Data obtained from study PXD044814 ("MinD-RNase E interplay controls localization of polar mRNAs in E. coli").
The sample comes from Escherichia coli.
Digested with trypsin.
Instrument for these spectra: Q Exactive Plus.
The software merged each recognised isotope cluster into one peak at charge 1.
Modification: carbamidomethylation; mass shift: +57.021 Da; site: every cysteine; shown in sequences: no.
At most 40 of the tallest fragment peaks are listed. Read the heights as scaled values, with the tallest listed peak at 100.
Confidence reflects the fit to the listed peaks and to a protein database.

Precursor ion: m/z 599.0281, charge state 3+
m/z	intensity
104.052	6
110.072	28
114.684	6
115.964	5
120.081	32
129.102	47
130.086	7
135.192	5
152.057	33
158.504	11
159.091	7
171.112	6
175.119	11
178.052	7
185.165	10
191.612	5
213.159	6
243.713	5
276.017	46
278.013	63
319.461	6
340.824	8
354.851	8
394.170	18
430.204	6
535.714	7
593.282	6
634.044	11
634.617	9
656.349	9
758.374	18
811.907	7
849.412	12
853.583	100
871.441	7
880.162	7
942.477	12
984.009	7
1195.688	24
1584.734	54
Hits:
- KITQGDDLAPGVLKIVK	0.60
Identified fragments:
104.052	6	unknown
110.072	28	unknown
114.684	6	unknown
115.964	5	unknown
120.081	32	unknown
129.102	47	y1-H2O+
130.086	7	y1-NH3+
135.192	5	unknown
152.057	33	unknown
158.504	11	unknown
159.091	7	unknown
171.112	6	unknown
175.119	11	unknown
178.052	7	unknown
185.165	10	unknown
191.612	5	unknown
213.159	6	unknown
243.713	5	unknown
276.017	46	unknown
278.013	63	unknown
319.461	6	unknown
340.824	8	unknown
354.851	8	unknown
394.170	18	unknown
430.204	6	unknown
535.714	7	unknown
593.282	6	unknown
634.044	11	unknown
634.617	9	unknown
656.349	9	unknown
758.374	18	b7+
811.907	7	unknown
849.412	12	unknown
853.583	100	y8+
871.441	7	b8+
880.162	7	unknown
942.477	12	b9+
984.009	7	unknown
1195.688	24	unknown
1584.734	54	unknown